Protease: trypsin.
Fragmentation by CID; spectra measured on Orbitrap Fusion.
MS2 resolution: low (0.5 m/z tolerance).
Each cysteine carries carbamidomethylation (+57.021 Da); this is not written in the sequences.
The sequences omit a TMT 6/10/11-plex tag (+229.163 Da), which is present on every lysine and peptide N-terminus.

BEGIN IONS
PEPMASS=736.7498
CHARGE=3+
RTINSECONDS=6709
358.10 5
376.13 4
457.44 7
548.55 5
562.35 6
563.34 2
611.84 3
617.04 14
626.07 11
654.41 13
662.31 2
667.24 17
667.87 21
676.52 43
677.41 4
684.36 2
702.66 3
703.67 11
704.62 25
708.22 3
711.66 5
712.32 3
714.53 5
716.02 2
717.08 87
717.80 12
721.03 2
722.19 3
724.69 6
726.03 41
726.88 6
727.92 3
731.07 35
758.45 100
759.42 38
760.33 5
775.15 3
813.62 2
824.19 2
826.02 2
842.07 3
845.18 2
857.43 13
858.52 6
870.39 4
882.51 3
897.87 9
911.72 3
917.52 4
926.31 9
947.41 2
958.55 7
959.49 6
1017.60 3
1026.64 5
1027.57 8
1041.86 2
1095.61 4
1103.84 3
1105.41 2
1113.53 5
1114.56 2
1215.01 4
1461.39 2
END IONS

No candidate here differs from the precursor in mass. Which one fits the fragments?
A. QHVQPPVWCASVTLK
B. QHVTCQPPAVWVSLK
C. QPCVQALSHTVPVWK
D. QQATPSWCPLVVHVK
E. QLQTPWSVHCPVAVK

QPCVQALSHTVPVWK, listed as C. Match counts for b and y ions: 7 for A, 5 for B, 18 for C, 7 for D and 3 for E.

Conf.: 0.99
What each peak is:
376.13 → y1+
562.35 → y2+
563.34 → y2+ 13C
617.04 → b9-H2O++
626.07 → b9++
667.24 → b10-H2O++
676.52 → b10++
714.53 → b4+
717.08 → b11-H2O++
726.03 → b11++
731.07 → precursor-H2O+++
758.45 → y4+
759.42 → y4+ 13C
857.43 → y5+
858.52 → y5+ 13C
926.31 → y14++
958.55 → y6+
1026.64 → b7+
1113.53 → b8+
1114.56 → b8+ 13C